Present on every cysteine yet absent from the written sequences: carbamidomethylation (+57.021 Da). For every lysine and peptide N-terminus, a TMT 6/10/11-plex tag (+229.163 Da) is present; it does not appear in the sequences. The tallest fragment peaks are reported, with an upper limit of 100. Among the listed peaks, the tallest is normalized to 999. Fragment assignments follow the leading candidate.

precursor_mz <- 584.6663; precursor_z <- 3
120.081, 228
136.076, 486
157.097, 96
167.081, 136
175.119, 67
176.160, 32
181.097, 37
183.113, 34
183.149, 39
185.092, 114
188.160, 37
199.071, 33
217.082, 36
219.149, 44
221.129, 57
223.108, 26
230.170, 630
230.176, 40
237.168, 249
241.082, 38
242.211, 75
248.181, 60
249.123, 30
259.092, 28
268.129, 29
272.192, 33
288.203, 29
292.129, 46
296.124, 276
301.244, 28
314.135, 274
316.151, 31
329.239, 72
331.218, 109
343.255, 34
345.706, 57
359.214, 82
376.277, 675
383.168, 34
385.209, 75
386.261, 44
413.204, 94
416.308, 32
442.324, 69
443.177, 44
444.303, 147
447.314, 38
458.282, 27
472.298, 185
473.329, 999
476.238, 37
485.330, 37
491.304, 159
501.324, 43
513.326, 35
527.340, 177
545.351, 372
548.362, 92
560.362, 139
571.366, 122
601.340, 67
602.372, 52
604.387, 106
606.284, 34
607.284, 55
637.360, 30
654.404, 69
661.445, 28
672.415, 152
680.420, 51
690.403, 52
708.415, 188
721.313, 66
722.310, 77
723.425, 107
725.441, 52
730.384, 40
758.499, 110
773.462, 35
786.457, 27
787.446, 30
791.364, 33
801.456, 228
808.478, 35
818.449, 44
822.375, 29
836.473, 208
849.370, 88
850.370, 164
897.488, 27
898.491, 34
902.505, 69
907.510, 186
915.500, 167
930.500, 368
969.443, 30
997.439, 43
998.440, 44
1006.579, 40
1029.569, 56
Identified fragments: y1 376.28; y2 473.33; y2^2 237.17; y3 560.36; y4 723.43; b1 329.24; b2 442.32; b3 571.37; b4 672.42; b5 801.46; b6 930.50; b7 1029.57; b4-H2O 654.40; a1 301.24; a5 773.46; a6 902.51; imm. Y 136.08; tag ion 230.17
Assignment: VLETEEVYSPK
Probability: 99%
Alternatives: none close
Explained intensity: 42% | Source protein: G protein-coupled receptor kinase 5 (Grk5, Q62833) | Location: 401-411 | Taxon: Rattus norvegicus

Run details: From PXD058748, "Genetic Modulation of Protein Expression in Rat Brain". Sampled organism(s): Rattus norvegicus. Conditions of this sample: material: whole brain. Digestion enzyme: trypsin. The peptide ions were fragmented by HCD; the mass spectrometer was Orbitrap Fusion.